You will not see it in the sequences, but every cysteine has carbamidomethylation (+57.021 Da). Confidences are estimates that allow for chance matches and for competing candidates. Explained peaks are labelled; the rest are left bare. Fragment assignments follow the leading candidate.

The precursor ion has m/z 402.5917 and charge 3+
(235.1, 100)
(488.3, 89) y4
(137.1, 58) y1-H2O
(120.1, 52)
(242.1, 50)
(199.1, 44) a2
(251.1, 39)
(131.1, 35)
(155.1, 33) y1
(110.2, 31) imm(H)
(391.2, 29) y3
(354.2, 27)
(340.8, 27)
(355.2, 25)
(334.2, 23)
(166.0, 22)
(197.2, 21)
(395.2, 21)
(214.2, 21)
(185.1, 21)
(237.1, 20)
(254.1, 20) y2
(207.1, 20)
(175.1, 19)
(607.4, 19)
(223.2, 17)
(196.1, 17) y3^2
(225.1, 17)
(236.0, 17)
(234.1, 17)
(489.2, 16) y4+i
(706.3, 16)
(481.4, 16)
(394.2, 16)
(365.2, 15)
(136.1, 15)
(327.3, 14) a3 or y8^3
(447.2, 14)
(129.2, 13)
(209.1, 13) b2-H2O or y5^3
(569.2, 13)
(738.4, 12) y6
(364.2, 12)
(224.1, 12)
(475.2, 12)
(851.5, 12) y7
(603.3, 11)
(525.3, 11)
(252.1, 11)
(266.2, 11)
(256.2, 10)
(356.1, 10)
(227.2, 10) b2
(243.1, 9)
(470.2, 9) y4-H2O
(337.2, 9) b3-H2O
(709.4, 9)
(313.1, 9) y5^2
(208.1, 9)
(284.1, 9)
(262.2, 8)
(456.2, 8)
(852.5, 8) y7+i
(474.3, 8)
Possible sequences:
1. ILQLLHPHVK[Label:13C(6)15N(2)] (0.99)
Modified residues: a heavy SILAC label on K10
Elemental formula: C51[13C]6H96N14[15N]2O12
Calculated monoisotopic mass: 1204.7536 Da
Precursor error: -0.2 ppm
Intensity explained: 32%
From protein: Microprocessor complex subunit DGCR8 (DGCR8, Q8WYQ5)
Location: 680-689
Organism: Homo sapiens

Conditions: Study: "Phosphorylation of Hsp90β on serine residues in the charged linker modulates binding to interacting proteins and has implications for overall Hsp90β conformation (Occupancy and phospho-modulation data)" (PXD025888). Sampled organism(s): Homo sapiens. Which instrument? Orbitrap Fusion. Fragment tolerance: 0.5 m/z.